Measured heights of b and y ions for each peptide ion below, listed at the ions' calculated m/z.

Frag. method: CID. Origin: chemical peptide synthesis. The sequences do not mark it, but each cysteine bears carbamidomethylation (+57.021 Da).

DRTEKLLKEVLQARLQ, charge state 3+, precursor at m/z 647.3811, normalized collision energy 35
244.153	1	y4++
260.160	2	y2
272.135	2	b2
372.206	4	b6++
373.183	2	b3
414.259	1	y7++
416.262	13	y3
428.748	6	b7++
487.299	40	y4
492.795	69	b8++
502.226	14	b4
542.827	23	y9++
557.317	24	b9++
599.369	22	y10++
606.851	60	b10++
615.357	84	y5
630.321	16	b5
655.911	2	y11++
663.393	31	b11++
719.959	11	y12++
727.422	45	b12++
728.441	100	y6
743.405	16	b6
762.941	17	b13++
784.480	2	y13++
827.510	65	y7
835.004	10	y14++
840.991	17	b14++
856.489	58	b7
897.533	35	b15++
956.552	73	y8
984.584	5	b8
1084.647	13	y9
1113.626	2	b9
1197.731	2	y10

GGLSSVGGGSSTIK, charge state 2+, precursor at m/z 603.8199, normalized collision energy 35
228.134	2	b3
260.197	3	y2
315.166	5	b4
361.245	3	y3
402.198	10	b5
403.224	3	y9++
446.740	2	y10++
448.277	10	y4
490.256	8	y11++
501.267	22	b6
535.309	11	y5
546.798	16	y12++
558.288	8	b7
575.309	17	y13++
592.330	29	y6
615.310	2	b8
649.352	27	y7
672.331	22	b9
706.373	100	y8
759.363	7	b10
805.441	26	y9
846.395	2	b11
892.473	19	y10
947.443	2	b12
979.505	8	y11
1060.527	6	b13

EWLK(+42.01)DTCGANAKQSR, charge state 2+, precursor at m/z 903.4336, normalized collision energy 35
262.151	4	y2
316.129	6	b2
390.210	22	y3
429.213	6	b3
496.241	1	y9++
518.305	22	y4
546.764	14	y10++
589.342	24	y5
599.319	6	b4
604.278	8	y11++
689.331	27	y12++
703.385	33	y6
714.346	12	b5
745.873	66	y13++
774.422	12	y7
815.393	5	b6
816.378	2	b14++
831.443	48	y8
838.912	15	y14++
975.424	5	b7
991.474	36	y9
1032.446	2	b8
1092.521	100	y10
1103.483	6	b9
1207.548	80	y11
1217.526	4	b10
1288.563	9	b11
1377.654	26	y12
1416.658	4	b12
1490.738	6	y13
1544.716	5	b13
1631.748	3	b14

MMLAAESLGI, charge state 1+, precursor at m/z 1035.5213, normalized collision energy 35
376.172	1	b3
447.209	2	b4
518.247	5	b5
589.319	6	y6
647.289	18	b6
660.356	4	y7
734.321	27	b7
773.440	11	y8
847.405	100	b8
904.481	67	y9